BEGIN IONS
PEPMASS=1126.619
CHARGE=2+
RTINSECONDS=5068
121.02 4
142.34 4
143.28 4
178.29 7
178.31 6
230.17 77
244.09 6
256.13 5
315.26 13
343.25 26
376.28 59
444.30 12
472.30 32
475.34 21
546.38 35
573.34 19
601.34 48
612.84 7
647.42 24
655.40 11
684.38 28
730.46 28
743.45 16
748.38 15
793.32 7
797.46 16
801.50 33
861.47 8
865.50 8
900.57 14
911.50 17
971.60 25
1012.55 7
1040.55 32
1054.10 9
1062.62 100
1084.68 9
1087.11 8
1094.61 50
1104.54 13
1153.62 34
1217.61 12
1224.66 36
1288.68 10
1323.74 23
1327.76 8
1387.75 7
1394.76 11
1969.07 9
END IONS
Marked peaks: 376.28 y1 +K(tmt) | 475.34 y2 +V | 546.38 y3 +A | 647.42 y4 +T | 865.50 y6 +AM(ox) | 343.25 b1 +(tmt)-L | 472.30 b2 +E | 601.34 b3 +E | 748.38 b4 +M(ox) | 861.47 b5 +I | 1104.54 b7 +NE | 1217.61 b8 +L | 1288.68 b9 +A | 1387.75 b10 +V | 730.46 y5-CH4SO | 801.50 y6-CH4SO | 900.57 y7-CH4SO | 684.38 b4-CH4SO | 797.46 b5-CH4SO | 911.50 b6-CH4SO | 1040.55 b7-CH4SO | 1153.62 b8-CH4SO | 1224.66 b9-CH4SO | 1323.74 b10-CH4SO | 1394.76 b11-CH4SO | 315.26 a1 | 444.30 a2 | 573.34 a3 | 1094.61 prec-CH4SO^2 | 230.17 cleaved tag
Match: (tmt)-LEEM(ox)INELAVAM(ox)TAVK(tmt)
Certainty: 0.99
Theoretical neutral mass: 2251.2209 Da | Backbone bonds with an ion: 13 of 15 | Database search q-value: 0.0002 | Observed mass: 2251.223 Da | Order taken from the database: N6-E7, A11-M12

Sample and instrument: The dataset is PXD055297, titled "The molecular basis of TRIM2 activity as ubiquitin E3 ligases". Species listed for the study: Homo sapiens and Mus musculus. Recorded for this sample: method: TMT isobaric labelling, high pH reversed-phase fractionation, nanoLC-MS/MS DDA; fraction: fraction 7. Proteolytic enzyme: trypsin. Tandem mass spectra were obtained by HCD.